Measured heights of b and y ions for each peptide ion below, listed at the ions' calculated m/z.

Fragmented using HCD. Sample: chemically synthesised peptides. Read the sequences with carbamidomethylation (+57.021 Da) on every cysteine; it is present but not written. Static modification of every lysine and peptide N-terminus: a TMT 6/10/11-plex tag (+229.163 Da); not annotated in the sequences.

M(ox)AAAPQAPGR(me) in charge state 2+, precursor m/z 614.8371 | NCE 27
[189.135, 250] "y1"
[343.209, 360] "y3"
[377.206, 729] "b1"
[414.246, 110] "y4"
[448.243, 390] "b2"
[519.280, 330] "b3"
[590.317, 999] "b4"
[639.357, 999] "y6"
[710.394, 380] "y7"
[781.432, 360] "y8"
[815.428, 140] "b6"
[852.469, 619] "y9"
[886.465, 599] "b7"
[1040.540, 170] "b9"

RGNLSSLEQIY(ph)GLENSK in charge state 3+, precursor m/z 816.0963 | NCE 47
[279.172, 110] "b3^2"
[376.276, 999] "y1"
[379.230, 260] "b5^2"
[386.271, 210] "b1"
[422.746, 629] "b6^2"
[463.308, 509] "y2"
[479.288, 260] "b7^2"
[543.809, 679] "b8^2"
[557.336, 120] "b3"
[577.351, 450] "y3"
[607.838, 370] "b9^2"
[670.420, 60] "b4"
[706.393, 290] "y4"
[757.452, 90] "b5"
[819.477, 80] "y5"
[844.484, 310] "b6"
[876.499, 140] "y6"
[957.568, 120] "b7"
[1086.610, 460] "b8"
[1214.669, 110] "b9"

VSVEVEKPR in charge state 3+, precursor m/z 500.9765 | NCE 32
[175.119, 270] "y1"
[272.172, 360] "y2"
[315.218, 699] "y3^2"
[329.239, 200] "b1"
[379.740, 50] "y4^2"
[416.271, 170] "b2"
[429.274, 999] "y5^2"
[493.795, 30] "y6^2"
[515.339, 260] "b3"
[543.329, 80] "y7^2"
[586.845, 400] "y8^2"
[615.379, 849] "b7^2"
[629.430, 60] "y3"
[644.382, 829] "b4"
[663.905, 190] "b8^2"
[743.450, 150] "b5"
[758.472, 70] "y4"
[857.541, 40] "y5"
[872.493, 270] "b6"
[986.583, 60] "y6"
[1172.684, 70] "y8"

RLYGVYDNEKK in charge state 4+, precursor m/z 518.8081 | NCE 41
[193.639, 240] "b1^2"
[250.181, 40] "b2^2"
[288.197, 30] "y3^3"
[331.713, 50] "b3^2"
[360.224, 290] "b4^2"
[367.270, 200] "y2^2"
[376.276, 679] "y1"
[386.271, 140] "b1"
[409.758, 140] "b5^2"
[431.792, 150] "y3^2"
[488.813, 769] "y4^2"
[491.290, 110] "b6^2"
[546.327, 609] "y5^2"
[548.803, 999] "b7^2"
[566.319, 60] "b10^3"
[605.825, 130] "b8^2"
[627.858, 689] "y6^2"
[670.346, 90] "b9^2"
[677.393, 100] "y7^2"
[705.903, 160] "y8^2"
[719.440, 160] "b4"
[787.435, 30] "y9^2"
[818.509, 220] "b5"
[843.977, 70] "y10^2"
[848.975, 50] "b10^2"
[981.572, 60] "b6"
[1096.599, 310] "b7"
[1210.642, 80] "b8"
[1339.684, 60] "b9"

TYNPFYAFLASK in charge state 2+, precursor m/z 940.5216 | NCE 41
[331.218, 679] "b1"
[376.276, 380] "y1"
[463.308, 460] "y2"
[494.281, 490] "b2"
[534.345, 410] "y3"
[608.324, 999] "b3"
[647.429, 310] "y4"
[705.377, 180] "b4"
[794.497, 290] "y5"
[852.445, 310] "b5"
[865.534, 260] "y6"
[1015.509, 250] "b6"
[1028.598, 170] "y7"
[1086.546, 230] "b7"
[1175.666, 60] "y8"
[1233.614, 140] "b8"
[1272.719, 140] "y9"
[1346.698, 50] "b9"